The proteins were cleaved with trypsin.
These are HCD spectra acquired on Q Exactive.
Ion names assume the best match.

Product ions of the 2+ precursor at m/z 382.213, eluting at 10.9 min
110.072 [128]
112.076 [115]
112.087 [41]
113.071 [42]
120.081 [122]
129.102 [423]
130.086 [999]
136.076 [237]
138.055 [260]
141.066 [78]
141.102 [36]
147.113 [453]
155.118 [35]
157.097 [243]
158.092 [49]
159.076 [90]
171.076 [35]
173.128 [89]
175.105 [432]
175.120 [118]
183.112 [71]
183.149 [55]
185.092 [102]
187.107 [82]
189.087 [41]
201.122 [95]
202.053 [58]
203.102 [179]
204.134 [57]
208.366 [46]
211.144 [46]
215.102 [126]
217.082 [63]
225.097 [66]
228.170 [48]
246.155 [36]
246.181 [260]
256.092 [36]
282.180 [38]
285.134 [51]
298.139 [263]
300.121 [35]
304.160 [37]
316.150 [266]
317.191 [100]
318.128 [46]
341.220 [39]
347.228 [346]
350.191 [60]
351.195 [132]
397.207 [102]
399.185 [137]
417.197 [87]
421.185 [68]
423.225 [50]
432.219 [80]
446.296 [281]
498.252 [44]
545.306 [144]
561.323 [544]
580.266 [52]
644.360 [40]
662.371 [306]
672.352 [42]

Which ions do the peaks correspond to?
147.11 → y1+ +K
246.18 → y2+ +V
347.23 → y3+ +T
446.30 → y4+ +V
561.32 → y5+ +D
662.37 → y6+ +T
203.10 → b2+ +TT
318.13 → b3+ +D
417.20 → b4+ +V
129.10 → y1-H2O+
130.09 → y1-NH3+
228.17 → y2-H2O+
644.36 → y6-H2O+
185.09 → b2-H2O+
300.12 → b3-H2O+
399.19 → b4-H2O+
175.11 → a2+
173.13 → internal-VT-CO
183.11 → internal-VT-H2O
187.11 → internal-DV-CO
189.09 → internal-TD-CO
201.12 → internal-VT
215.10 → internal-DV
217.08 → internal-TD
298.14 → internal-TDV-H2O
316.15 → internal-TDV

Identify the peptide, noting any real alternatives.
1. TTDVTVK (prob. 99%)

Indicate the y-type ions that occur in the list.
y1, y2, y3, y4, y5 and y6.

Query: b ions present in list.
b2, b3 and b4.

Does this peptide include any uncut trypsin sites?
Missed sites: 0.